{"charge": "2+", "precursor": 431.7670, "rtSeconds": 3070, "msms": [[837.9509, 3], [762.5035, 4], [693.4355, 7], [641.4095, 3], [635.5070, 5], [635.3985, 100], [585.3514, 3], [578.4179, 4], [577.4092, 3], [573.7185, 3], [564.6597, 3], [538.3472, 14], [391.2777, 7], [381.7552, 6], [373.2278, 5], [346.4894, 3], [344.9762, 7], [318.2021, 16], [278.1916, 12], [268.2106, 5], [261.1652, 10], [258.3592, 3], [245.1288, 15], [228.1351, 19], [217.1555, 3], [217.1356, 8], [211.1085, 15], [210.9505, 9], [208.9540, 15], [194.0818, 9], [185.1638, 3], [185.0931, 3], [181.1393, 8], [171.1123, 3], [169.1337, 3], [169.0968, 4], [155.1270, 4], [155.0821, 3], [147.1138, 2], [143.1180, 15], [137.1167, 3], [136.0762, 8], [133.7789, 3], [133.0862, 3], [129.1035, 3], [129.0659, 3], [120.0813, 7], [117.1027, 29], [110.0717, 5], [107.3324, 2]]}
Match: VQPFLPR[+6.0201]
Probability correct: 99%
Other possibilities: none in contention
Modified residues: a heavy SILAC label on R7; Elemental formula: C35[13C]6H65N11O9; Intensity explained: 53%; Bonds covered: 5 of 6; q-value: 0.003; Species: Homo sapiens
Annotation: 181.1393: y1+, 278.1916: y2+, 391.2777: y3+, 538.3472: y4+, 635.3985: y5+, 318.2021: y5++, 228.1351: b2+, 261.1652: y2-NH3+, 211.1085: b2-NH3+, 217.1356: internal PF-CO, 245.1288: internal PF, 120.0813: imm F

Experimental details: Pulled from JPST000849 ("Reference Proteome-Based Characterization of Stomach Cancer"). Sample species: Homo sapiens. Conditions of this sample: strain: MKN-45; material: cells; health: stomach cancer; fraction: fraction 7. Proteolysis: trypsin. MS instrument: Q Exactive | fragmentation: HCD.